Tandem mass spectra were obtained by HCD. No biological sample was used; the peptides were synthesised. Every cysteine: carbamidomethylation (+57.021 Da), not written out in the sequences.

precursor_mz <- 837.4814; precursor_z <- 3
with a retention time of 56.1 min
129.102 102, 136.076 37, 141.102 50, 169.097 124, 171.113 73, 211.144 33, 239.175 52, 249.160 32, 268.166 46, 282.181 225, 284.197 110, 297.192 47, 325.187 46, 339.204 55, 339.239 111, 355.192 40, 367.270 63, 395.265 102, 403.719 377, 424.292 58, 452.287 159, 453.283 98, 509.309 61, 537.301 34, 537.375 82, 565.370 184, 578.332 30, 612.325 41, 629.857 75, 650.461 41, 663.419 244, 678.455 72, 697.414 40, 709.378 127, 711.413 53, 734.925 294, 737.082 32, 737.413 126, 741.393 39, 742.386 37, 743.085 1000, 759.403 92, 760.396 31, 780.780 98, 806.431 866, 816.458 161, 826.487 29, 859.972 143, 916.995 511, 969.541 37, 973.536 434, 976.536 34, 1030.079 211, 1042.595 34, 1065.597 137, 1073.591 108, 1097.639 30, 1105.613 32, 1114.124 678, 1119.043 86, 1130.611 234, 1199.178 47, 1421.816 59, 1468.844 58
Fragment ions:
* 612.325 = y5
* 709.378 = y6 +P
* 355.192 = y6^2
* 806.431 = y7 +P
* 403.719 = y7^2
* 976.536 = y9 +GL
* 1073.591 = y10 +P
* 537.301 = y10^2
* 1130.611 = y11 +G
* 629.857 = y12^2 +K
* 1468.844 = y14 +PL
* 734.925 = y14^2
* 816.458 = y15^2 +Y
* 859.972 = y16^2 +S
* 916.995 = y17^2 +N
* 973.536 = y18^2 +L
* 1030.079 = y19^2 +L
* 1065.597 = y20^2 +A
* 1114.124 = y21^2 +P
* 743.085 = y21^3
* 780.780 = y22^3 +L
* 1199.178 = y23^2 +G
* 171.113 = b2 +LG
* 284.197 = b3 +L
* 452.287 = b5 +PA
* 565.370 = b6 +L
* 678.455 = b7 +L
* 1042.595 = b10 +NSY
* 1105.613 = y21-NH3^2
* 424.292 = a5
* 537.375 = a6
* 650.461 = a7
* 141.102 = PA-CO internal
* 169.097 = PA internal
* 211.144 = LP internal
* 268.166 = GLP internal
* 282.181 = LPA internal
* 325.187 = GPGL internal
* 339.204 = GLPA internal
* 339.239 = PLK internal
* 395.265 = LPAL internal
* 509.309 = PALLN internal
* 136.076 = immonium Y
Sequence: LGLPALLNSYPLKGPGLPPPWGPR
Posterior probability: 0.99
Close rivals: -
Modified residues: none
Error: +0.6 ppm
Intensity explained: 85%
Bond coverage: 17 of 23
Order not fixed by the main ion series: P11-L12, G16-L17, P20-R24